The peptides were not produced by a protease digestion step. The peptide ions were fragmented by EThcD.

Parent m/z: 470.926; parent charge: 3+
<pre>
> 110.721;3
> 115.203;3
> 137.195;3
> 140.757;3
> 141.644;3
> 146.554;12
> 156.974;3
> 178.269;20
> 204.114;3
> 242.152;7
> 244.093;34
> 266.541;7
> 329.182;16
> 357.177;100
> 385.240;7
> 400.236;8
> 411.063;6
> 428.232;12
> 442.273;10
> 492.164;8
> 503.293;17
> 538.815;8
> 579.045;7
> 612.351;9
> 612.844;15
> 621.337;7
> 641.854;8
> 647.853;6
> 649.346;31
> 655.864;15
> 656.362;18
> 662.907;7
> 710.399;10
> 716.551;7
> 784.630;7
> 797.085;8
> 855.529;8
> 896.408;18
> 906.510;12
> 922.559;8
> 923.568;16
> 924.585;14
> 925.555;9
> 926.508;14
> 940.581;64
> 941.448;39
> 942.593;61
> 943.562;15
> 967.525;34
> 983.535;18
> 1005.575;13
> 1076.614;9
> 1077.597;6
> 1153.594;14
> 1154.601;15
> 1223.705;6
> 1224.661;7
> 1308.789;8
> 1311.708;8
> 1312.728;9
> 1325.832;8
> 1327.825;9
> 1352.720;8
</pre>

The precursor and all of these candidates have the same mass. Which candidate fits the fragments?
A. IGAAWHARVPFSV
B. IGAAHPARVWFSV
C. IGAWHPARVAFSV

Answer: C

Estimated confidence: 0.99
Annotated peaks:
242.152 → b3
400.236 → a4
428.232 → b4
503.293 → c9 2+
538.815 → c10 2+
612.351 → c11 2+
649.346 → y12 2+
655.864 → c12 2+
656.362 → c12 2+ iso1
906.510 → c8
967.525 → z9
983.535 → y9
1005.575 → c9
1076.614 → c10
1153.594 → z10
1154.601 → z10 iso1
1224.661 → z11